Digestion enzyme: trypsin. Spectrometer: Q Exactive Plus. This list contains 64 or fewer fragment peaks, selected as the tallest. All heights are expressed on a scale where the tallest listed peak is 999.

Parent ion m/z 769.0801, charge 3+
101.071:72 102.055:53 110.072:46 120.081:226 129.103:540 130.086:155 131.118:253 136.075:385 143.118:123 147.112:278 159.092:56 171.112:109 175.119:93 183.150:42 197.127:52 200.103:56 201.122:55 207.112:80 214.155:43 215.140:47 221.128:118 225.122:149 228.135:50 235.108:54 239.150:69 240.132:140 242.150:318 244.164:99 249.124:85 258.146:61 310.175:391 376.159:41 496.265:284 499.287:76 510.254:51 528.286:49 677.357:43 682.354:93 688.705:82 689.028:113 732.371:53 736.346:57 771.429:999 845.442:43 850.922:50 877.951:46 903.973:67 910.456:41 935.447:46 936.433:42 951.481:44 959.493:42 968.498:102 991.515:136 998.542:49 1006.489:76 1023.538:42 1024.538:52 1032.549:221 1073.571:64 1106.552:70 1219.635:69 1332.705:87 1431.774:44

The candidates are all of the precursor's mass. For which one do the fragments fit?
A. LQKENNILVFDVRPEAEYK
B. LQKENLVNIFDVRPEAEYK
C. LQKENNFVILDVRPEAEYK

Select C (LQKENNFVILDVRPEAEYK).

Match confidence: 99%
Matched peaks: 101.071 [Q immonium]; 102.055 [E immonium]; 120.081 [F immonium]; 129.103 [y1-H2O]; 130.086 [y1-NH3]; 136.075 [Y immonium]; 147.112 [y1]; 214.155 [a2]; 225.122 [b2-NH3]; 240.132 [int KE-H2O]; 242.150 [b2]; 258.146 [int KE]; 310.175 [y2]; 376.159 [int NNF]; 496.265 [y8++]; 499.287 [b4]; 510.254 [y4]; 736.346 [y6]; 903.973 [y15++]; 959.493 [y16-H2O++]; 968.498 [y16++]; 991.515 [y8]; 998.542 [b17++]; 1023.538 [y17-H2O++]; 1032.549 [y17++]; 1106.552 [y9]; 1219.635 [y10]; 1332.705 [y11]; 1431.774 [y12]